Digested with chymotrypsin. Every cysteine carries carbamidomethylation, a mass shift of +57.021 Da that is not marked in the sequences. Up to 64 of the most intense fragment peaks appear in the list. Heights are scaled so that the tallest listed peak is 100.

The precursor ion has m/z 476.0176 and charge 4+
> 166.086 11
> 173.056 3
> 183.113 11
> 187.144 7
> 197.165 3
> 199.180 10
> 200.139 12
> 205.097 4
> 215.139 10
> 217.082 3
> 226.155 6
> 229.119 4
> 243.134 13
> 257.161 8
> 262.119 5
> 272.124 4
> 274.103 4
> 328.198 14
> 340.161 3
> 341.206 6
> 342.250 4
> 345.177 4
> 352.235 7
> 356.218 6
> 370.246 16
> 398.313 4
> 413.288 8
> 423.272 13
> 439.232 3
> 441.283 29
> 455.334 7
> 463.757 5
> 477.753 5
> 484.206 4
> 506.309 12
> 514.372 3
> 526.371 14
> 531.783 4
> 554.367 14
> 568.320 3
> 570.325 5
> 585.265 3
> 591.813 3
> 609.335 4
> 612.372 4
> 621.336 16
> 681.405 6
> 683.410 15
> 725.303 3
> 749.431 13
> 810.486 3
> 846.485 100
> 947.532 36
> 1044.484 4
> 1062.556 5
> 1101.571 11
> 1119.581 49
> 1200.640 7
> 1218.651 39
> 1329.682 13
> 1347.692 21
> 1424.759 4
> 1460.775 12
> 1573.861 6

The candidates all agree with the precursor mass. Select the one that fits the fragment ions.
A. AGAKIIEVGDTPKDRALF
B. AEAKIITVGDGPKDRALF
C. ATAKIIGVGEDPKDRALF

Result: A, AGAKIIEVGDTPKDRALF. Per candidate, the matched b and y ions number 17 for A, 6 for B and 5 for C.

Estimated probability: 99%
Ion assignments:
y_7 846.485
y_10 1119.581
y_11 1218.651
y_8 947.532
b_5 441.283
y_12 1347.692
y_5 621.336
internal GAKI 370.246
b_7 683.410
a_6 526.371
b_4 328.198
b_6 554.367
internal IE 243.134
b_5-H2O 423.272
y_12-H2O 1329.682
y_6 749.431
internal AK 200.139
y_13 1460.775
y_4 506.309
y_10-H2O 1101.571
y_1 166.086
internal IE-CO 215.139
a_5 413.288
internal GAK 257.161
y_11-H2O 1200.640
y_14 1573.861
internal IIE 356.218
internal PKDRAL 681.405
internal PK 226.155
y_9 1062.556
internal VGD 272.124
y_9²⁺ 531.783
internal EV 229.119
internal GDT 274.103
internal PKDRA 568.320
internal DT 217.082
internal GD 173.056